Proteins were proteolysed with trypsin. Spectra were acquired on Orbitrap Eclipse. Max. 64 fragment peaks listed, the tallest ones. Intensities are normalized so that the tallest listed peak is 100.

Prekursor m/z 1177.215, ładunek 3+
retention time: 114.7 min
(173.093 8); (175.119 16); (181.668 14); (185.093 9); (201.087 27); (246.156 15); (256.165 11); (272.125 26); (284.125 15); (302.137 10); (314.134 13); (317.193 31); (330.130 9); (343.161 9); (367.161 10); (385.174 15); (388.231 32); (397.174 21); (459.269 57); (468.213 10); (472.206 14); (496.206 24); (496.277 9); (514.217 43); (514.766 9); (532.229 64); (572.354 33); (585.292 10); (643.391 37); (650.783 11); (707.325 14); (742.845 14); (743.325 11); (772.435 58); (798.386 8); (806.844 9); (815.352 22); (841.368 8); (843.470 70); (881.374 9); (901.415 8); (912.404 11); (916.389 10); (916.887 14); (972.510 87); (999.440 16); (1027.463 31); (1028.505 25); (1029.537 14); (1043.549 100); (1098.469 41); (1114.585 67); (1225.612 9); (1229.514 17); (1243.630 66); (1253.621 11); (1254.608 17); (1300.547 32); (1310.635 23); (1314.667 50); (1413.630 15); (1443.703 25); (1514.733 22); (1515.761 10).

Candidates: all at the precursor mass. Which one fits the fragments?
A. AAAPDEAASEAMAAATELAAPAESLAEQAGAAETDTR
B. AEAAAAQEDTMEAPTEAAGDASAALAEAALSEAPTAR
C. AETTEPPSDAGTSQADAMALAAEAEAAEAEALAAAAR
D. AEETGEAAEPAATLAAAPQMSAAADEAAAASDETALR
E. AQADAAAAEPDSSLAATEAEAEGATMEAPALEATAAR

C, that is, AETTEPPSDAGTSQADAMALAAEAEAAEAEALAAAAR. b and y ion matches: 1 for A, 5 for B, 20 for C, 3 for D and 4 for E.

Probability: 0.99
Peak identities: {"173.093": "a(2)", "175.119": "y(1)", "185.093": "int PS", "201.087": "b(2)", "246.156": "y(2)", "256.165": "int ALA", "272.125": "int AAE", "284.125": "b(3)-H2O", "302.137": "b(3)", "317.193": "y(3)", "330.130": "int EAE", "343.161": "int AAEA", "385.174": "b(4)-H2O", "388.231": "y(4)", "397.174": "int PPSD", "459.269": "y(5)", "468.213": "int PPSDA", "514.217": "b(5)-H2O", "532.229": "b(5)", "572.354": "y(6)", "643.391": "y(7)", "772.435": "y(8)", "843.470": "y(9)", "972.510": "y(10)", "999.440": "b(10)", "1043.549": "y(11)", "1114.585": "y(12)", "1225.612": "y(13)-H2O", "1243.630": "y(13)", "1314.667": "y(14)", "1443.703": "y(15)", "1514.733": "y(16)"}